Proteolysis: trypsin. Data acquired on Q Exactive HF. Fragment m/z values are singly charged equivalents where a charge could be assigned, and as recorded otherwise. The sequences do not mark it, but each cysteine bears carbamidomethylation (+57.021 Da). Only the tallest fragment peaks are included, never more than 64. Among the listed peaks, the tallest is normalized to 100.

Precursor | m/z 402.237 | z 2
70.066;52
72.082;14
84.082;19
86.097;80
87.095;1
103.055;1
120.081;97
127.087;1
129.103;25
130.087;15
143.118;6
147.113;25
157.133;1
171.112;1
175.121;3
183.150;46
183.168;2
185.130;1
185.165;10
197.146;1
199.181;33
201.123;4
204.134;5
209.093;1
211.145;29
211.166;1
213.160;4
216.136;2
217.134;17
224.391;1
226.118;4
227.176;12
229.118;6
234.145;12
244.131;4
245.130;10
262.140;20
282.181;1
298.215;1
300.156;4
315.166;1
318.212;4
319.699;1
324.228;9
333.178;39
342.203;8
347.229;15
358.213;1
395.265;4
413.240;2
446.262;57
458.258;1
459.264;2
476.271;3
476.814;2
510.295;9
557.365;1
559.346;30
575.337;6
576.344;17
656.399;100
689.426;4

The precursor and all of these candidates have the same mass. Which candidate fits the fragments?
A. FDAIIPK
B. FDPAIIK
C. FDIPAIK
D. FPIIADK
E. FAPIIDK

It is D, FPIIADK. For the b and y ions, the match counts are 2 for A, 2 for B, 2 for C, 8 for D and 3 for E.

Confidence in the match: 99%
Matched peaks:
* 70.066 = P immonium
* 84.082 = K-NH3 immonium
* 86.097 = L/I immonium
* 120.081 = F immonium
* 129.103 = y1-H2O
* 130.087 = y1-NH3
* 147.113 = y1
* 157.133 = internal-IA-CO
* 183.150 = internal-PI-CO
* 185.130 = internal-IA
* 199.181 = internal-II-CO
* 211.145 = internal-PI
* 217.134 = a2
* 227.176 = internal-II
* 244.131 = y2-H2O
* 245.130 = b2
* 262.140 = y2
* 298.215 = internal-IIA
* 300.156 = internal-IAD
* 315.166 = y3-H2O
* 319.699 = y6-H2O(2+)
* 324.228 = internal-PII
* 333.178 = y3
* 358.213 = b3
* 395.265 = internal-PIIA
* 413.240 = internal-IIAD
* 446.262 = y4
* 510.295 = internal-PIIAD
* 559.346 = y5
* 656.399 = y6